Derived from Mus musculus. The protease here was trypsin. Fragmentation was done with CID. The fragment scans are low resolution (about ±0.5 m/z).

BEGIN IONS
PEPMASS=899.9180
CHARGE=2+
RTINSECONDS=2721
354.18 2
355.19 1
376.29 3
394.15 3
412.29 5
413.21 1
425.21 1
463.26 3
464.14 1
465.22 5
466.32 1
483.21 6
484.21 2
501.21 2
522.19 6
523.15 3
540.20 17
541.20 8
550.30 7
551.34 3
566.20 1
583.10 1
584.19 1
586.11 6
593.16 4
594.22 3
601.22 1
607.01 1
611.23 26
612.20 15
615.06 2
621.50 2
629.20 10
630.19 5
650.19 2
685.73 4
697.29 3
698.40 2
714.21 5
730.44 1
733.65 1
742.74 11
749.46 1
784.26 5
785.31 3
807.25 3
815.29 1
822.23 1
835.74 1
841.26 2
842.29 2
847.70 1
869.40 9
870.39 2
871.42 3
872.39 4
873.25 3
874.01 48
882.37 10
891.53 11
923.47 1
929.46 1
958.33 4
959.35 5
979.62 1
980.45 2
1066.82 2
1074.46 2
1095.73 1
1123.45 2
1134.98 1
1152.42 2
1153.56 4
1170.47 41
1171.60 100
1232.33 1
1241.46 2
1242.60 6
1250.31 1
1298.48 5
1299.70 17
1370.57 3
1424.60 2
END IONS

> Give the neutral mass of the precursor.
Applying (m/z − 1.00728) × 2 yields 1797.821 Da.

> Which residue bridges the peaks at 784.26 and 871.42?
That is a gap of 87.16, so it matches serine (S) (residue mass 87.03).

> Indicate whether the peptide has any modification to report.
Yes. Modification list: a TMT 6/10/11-plex tag on K17.

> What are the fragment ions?
y1 +K(tmt) 376.29, y2 +S 463.26, y3 +S 550.30, y4 +F 697.29, y5 +S 784.26, y6 +S 871.42, y7 +S 958.33, y9 +PD 1170.47, y10 +A 1241.46, y11 +G 1298.48, y14^2+ +GGA 742.74, b8 629.20, y9-17 1153.56, b6-18 483.21, b7-18 540.20, b8-18 611.23, y2 isotope 464.14, b6-18 isotope 484.21, b7-18 isotope 541.20, y3 isotope 551.34, b8 isotope 630.19

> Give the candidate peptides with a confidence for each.
EGEGGAGAPDSSSFSSK(tmt)
Probability: 0.99

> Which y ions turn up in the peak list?
y1, y2, y3, y4, y5, y6, y7, y9, y10, y11 and y14.

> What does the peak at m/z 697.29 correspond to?
The peak at m/z 697.29 belongs to y4, i.e. the last 4 residues (FSSK), charge 1+.

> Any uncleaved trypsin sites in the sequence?
It has none.